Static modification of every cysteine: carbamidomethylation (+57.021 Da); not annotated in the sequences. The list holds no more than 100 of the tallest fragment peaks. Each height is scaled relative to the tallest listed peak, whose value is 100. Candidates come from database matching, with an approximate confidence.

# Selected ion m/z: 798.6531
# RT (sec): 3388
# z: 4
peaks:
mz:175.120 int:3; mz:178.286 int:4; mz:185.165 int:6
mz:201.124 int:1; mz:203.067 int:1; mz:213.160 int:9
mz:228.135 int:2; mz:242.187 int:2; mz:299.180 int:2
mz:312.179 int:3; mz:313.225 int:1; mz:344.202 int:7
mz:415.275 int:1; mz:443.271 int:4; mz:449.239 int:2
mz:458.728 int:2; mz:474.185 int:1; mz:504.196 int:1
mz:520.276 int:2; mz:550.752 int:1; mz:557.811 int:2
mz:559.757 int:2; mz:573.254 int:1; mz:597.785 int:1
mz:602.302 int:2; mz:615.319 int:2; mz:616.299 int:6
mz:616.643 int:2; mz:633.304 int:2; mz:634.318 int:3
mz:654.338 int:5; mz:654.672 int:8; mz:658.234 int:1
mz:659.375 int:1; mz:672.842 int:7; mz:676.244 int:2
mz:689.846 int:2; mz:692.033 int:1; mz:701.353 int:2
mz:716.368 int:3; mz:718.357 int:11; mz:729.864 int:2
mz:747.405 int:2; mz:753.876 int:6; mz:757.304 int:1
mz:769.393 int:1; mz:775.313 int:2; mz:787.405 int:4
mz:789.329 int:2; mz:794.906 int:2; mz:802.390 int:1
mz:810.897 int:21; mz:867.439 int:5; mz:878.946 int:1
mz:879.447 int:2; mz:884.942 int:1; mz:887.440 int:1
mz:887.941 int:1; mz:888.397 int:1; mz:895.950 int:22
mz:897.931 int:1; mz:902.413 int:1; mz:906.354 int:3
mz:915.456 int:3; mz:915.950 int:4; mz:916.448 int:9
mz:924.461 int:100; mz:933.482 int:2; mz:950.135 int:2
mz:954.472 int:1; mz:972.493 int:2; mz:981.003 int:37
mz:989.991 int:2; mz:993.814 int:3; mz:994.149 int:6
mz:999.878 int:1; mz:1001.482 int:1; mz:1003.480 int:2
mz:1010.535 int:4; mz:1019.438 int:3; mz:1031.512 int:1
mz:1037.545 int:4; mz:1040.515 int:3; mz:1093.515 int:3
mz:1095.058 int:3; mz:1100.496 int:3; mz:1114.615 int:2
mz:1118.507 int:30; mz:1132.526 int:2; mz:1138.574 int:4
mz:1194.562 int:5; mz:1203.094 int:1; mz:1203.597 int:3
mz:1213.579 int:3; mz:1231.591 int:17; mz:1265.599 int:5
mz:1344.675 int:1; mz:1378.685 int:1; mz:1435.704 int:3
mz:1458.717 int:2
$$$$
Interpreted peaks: 175.120 = y1 +R, 312.179 = y2 +H, 449.239 = y3 +H, 520.276 = y4 +A, 634.318 = y5 +N, 747.405 = y6 +L, 933.482 = y7 +W, 1093.515 = y8 +C, 1194.562 = y9 +T, 597.785 = y9++, 1265.599 = y10 +A, 633.304 = y10++, 1378.685 = y11 +L, 689.846 = y11++, 1435.704 = y12 +G, 718.357 = y12++, 753.876 = y13++ +A, 810.897 = y14++ +N, 867.439 = y15++ +I, 895.950 = y16++ +G, 924.461 = y17++ +G, 616.643 = y17+++, 981.003 = y18++ +L, 654.338 = y18+++, 1037.545 = y19++ +I, 692.033 = y19+++, 1095.058 = y20++ +D, 1138.574 = y21++ +S, 1203.094 = y22++ +E, 950.135 = y27+++, 993.814 = y28+++ +M, 1031.512 = y29+++ +L, 213.160 = b2 +VL, 344.202 = b3 +M, 443.271 = b4 +V, 615.319 = b6 +GD, 716.368 = b7 +T, 787.405 = b8 +A, 916.448 = b9 +E, 1003.480 = b10 +S, 1118.507 = b11 +D, 1231.591 = b12 +I, 1344.675 = b13 +L, 1458.717 = b15 +GG, 458.728 = y7-NH3++, 887.440 = y16-NH3++, 915.456 = y17-H2O++, 915.950 = y17-NH3++, 972.493 = y18-NH3++, 769.393 = b8-H2O, 1100.496 = b11-H2O, 1213.579 = b12-H2O, 185.165 = a2, 415.275 = a4, 1203.597 = a12, 203.067 = internal-SD, 228.135 = internal-IN, 654.672 = y18+++ M+1, 887.941 = y16-NH3++ M+1, 994.149 = y28+++ M+1
Best hit: VLMVGDTAESDILGGINAGLATCWLNAHHR
Estimated probability: 99%
Chemical formula: C137H219N41O43S2; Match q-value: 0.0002; Order not shown by the fragments: G5-D6

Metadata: Sample origin: Escherichia coli. Sample details: fraction: peptide SEC fraction 6. Cleaved with trypsin. The spectra come from Orbitrap Fusion Lumos, and fragmentation was by HCD.